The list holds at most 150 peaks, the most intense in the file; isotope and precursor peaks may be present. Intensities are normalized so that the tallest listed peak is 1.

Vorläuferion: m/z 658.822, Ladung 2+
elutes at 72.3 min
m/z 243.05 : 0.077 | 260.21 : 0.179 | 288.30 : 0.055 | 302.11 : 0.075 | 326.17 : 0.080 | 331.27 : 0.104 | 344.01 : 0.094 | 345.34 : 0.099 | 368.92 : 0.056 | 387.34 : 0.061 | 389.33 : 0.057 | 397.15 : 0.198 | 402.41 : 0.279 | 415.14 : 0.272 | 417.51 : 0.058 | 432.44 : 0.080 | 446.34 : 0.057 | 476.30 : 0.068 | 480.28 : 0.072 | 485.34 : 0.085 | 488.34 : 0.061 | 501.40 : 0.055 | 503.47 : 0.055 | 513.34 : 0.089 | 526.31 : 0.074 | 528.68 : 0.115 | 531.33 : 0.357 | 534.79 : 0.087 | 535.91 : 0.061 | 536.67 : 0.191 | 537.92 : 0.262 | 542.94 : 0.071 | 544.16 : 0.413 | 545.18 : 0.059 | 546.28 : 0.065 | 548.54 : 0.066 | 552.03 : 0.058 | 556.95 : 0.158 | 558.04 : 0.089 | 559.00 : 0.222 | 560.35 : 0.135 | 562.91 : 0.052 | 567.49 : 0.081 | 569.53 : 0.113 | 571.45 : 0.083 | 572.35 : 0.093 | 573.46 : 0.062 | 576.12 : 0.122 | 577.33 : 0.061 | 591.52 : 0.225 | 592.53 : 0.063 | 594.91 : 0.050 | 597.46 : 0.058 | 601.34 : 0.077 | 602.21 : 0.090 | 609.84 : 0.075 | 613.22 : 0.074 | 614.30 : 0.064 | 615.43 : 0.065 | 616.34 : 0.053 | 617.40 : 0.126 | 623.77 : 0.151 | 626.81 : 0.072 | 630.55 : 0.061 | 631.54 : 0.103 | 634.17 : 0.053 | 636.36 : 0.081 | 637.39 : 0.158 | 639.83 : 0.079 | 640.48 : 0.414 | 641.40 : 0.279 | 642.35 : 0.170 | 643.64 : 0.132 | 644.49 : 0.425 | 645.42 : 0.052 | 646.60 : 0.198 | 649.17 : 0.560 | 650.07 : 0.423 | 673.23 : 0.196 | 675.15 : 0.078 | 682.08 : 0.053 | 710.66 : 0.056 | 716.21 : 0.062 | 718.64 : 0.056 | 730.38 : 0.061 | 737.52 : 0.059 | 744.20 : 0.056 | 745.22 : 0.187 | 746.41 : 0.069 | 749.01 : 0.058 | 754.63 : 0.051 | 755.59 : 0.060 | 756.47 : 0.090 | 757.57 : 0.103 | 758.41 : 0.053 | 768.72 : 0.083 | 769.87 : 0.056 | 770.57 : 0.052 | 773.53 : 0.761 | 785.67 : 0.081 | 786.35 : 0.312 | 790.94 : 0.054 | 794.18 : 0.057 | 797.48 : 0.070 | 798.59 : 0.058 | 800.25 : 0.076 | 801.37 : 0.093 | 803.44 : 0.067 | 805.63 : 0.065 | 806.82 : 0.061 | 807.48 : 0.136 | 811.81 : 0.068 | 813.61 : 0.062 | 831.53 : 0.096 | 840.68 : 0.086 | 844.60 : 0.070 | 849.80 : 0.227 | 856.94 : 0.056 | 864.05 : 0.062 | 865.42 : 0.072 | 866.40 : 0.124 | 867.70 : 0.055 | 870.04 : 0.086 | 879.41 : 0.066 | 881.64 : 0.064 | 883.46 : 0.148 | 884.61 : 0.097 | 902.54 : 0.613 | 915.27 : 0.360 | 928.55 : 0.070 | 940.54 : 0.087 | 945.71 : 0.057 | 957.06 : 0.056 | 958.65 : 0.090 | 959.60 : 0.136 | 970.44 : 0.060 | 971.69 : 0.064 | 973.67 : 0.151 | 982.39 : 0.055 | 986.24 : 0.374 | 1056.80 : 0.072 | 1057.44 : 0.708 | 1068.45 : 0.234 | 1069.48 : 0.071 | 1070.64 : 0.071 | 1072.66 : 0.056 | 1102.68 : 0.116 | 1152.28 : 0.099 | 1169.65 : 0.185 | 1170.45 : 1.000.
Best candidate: (pyro)-QMTAEELEAALK
Match probability: 0.99
Next best: n/a
Mods: cyclisation to pyroglutamate on the N-terminus | Calculated mass: 1315.6330 Da | Explained intensity: 38% | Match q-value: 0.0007 | Observed mass: 1315.629 Da | Order not fixed by the main ion series: Q1-M2
Labelled peaks: 260.21 = y_2, 331.27 = y_3, 402.41 = y_4, 531.33 = y_5, 644.49 = y_6, 773.53 = y_7, 902.54 = y_8, 973.67 = y_9, 537.92 = y_10++, 243.05 = b_2, 344.01 = b_3, 415.14 = b_4, 544.16 = b_5, 673.23 = b_6, 786.35 = b_7, 915.27 = b_8, 986.24 = b_9, 1057.44 = b_10, 1170.45 = b_11, 513.34 = y_5-H2O, 326.17 = b_3-H2O, 397.15 = b_4-H2O, 526.31 = b_5-H2O, 545.18 = b_5 isotope, 645.42 = y_6 isotope

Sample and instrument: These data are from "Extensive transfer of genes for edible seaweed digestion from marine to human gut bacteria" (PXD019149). Material from Bacteroides thetaiotaomicron was analysed. The digestion used trypsin. Tandem mass spectra were obtained on LTQ Orbitrap Classic by means of CID fragmentation. Fragment tolerance: 0.5 m/z.